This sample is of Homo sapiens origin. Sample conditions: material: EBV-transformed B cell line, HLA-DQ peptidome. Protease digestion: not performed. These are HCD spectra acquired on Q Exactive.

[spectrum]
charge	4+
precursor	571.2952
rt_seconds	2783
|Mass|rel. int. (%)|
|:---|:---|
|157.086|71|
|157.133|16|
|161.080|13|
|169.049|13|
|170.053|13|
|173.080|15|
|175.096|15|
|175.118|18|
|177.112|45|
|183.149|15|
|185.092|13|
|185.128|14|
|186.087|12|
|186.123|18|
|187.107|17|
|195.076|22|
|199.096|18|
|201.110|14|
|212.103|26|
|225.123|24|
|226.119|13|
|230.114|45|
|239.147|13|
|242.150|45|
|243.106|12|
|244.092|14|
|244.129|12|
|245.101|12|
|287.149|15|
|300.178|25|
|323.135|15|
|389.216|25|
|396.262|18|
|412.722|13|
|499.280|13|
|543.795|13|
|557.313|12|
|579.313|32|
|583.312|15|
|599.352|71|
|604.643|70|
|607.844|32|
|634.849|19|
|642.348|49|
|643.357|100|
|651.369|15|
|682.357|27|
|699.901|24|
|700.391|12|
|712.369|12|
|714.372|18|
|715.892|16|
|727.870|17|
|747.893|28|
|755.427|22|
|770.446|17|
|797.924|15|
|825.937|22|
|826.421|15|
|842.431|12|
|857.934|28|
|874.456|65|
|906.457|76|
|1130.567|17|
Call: IQTQPGYANTLRDAAPKM[Oxidation]YK - 90%
Mods: oxidation on M18; Elemental formula: C100H160N28O31S; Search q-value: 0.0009; Stretches of unproven order: I1-Q2, T3-Q4, G6-Y7, N9-D13, P16-K20
Identified fragments:
- 906.457: y16^2
- 604.643: y16^3
- 874.456: y16-CH4SO^2
- 242.150: b2
- 857.934: y15^2
- 747.893: y13^2
- 682.357: y5
- 225.123: b2-NH3
- 825.937: y15-CH4SO^2
- 715.892: y13-CH4SO^2
- 412.722: y7^2
- 712.369: y12^2